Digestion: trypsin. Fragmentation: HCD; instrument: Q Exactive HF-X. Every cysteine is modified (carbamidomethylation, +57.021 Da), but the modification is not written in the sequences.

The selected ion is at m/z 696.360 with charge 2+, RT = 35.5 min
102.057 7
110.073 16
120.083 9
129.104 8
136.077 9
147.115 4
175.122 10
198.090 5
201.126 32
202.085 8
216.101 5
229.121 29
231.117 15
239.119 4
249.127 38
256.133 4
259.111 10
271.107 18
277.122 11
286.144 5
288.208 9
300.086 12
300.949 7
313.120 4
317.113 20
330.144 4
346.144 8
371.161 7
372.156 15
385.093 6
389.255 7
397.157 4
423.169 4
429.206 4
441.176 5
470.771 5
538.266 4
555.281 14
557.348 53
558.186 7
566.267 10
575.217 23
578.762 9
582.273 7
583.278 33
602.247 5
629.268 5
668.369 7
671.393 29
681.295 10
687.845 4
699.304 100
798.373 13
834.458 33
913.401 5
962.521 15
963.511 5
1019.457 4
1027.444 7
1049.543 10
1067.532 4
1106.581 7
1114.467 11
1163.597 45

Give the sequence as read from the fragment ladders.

With a charge of 2+, the precursor at m/z 696.360 amounts to 1390.705 Da as a neutral molecule.

For the y series, read from the C-terminus and start from water plus a proton (19.018):
y1 175.122: +156.104 = R
y2 288.208: +113.086 = L/I
y3 389.255: +101.047 = T
y5 557.348: +168.093 = a gap that may be A + P (this step gives no order)
y6 671.393: +114.045 = N
y7 834.458: +163.065 = Y
y8 962.521: +128.063 = Q
y9 1049.543: +87.022 = S
y10 1106.581: +57.038 = G
y11 1163.597: +57.016 = G
Last y -> MH+ (whole peptide): 228.12 = a gap that may be D + L/I, or E + V (this step gives no order)

In the b series, reading runs from the N-terminus and begins at a proton (1.007):
b2 229.121: +228.114 = a gap that may be D + L/I, or E + V (this step gives no order)
b3 286.144: +57.023 = G

So far the sequence reads <228.114>GGSQYN<168.093>TLR, with masses in place of the unread parts. Leu and Ile weigh the same, so both are written L.

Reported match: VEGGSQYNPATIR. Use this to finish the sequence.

228.114: VE, 228.111 by calculation
168.093: PA, 168.090 by calculation
The whole peptide comes to 1390.684 Da, against 1390.705 measured.

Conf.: 99%
Annotation:
  102.057 imm E
  136.077 imm Y
  175.122 y(1)+
  201.126 a(2)+
  202.085 internal GGS
  229.121 b(2)+
  286.144 b(3)+
  288.208 y(2)+
  330.144 internal GGSQ
  389.255 y(3)+
  557.348 y(5)+
  671.393 y(6)+
  687.845 prec-NH3++
  834.458 y(7)+
  962.521 y(8)+
  1049.543 y(9)+
  1106.581 y(10)+
  1163.597 y(11)+